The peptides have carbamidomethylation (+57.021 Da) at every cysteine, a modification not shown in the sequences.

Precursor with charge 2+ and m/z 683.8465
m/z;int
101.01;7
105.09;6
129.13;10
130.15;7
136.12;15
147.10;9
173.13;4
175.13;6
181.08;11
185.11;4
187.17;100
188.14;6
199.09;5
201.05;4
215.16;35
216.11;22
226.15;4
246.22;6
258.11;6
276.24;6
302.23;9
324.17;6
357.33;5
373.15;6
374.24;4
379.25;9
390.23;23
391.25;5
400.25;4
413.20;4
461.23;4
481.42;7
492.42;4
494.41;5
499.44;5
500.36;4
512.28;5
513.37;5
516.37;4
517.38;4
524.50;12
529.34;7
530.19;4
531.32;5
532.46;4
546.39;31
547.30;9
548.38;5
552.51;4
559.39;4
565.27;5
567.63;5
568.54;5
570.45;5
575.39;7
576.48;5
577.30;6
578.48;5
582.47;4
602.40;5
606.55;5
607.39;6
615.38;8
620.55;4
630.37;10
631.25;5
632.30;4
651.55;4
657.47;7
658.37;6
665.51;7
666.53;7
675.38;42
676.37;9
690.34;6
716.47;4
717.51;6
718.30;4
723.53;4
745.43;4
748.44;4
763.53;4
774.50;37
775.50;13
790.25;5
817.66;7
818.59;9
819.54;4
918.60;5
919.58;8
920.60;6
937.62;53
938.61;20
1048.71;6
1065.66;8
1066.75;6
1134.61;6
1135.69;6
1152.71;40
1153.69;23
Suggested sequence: TLSQYVEGVNEK
Est. probability: 99%
Next best: -
Calculated mass: 1365.6776 Da
Bonds covered: 9 of 11
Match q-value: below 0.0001
Residues the ladder does not order: T1-L2, G8-V9
Assignments: 129.13: y1-H2O; 136.12: immonium Y; 147.10: y1; 187.17: a2; 215.16: b2; 276.24: y2; 302.23: b3; 390.23: y3; 391.25: y3 M+1; 413.20: b4-NH3; 524.50: y9-H2O^2; 529.34: y5-NH3; 546.39: y5; 547.30: y5 M+1; 565.27: a5; 575.39: b5-H2O; 657.47: y6-H2O; 675.38: y6; 676.37: y6 M+1; 774.50: y7; 775.50: y7 M+1; 919.58: y8-H2O; 920.60: y8-H2O M+1; 937.62: y8; 938.61: y8 M+1; 1065.66: y9; 1066.75: y9 M+1; 1134.61: y10-H2O; 1152.71: y10; 1153.69: y10 M+1

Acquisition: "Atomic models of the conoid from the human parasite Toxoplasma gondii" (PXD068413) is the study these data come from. The sample was taken from Toxoplasma gondii. Digestion of the proteins employed trypsin. Note that the instrument was Orbitrap Eclipse. Expect fragment mass errors of up to 0.5 m/z.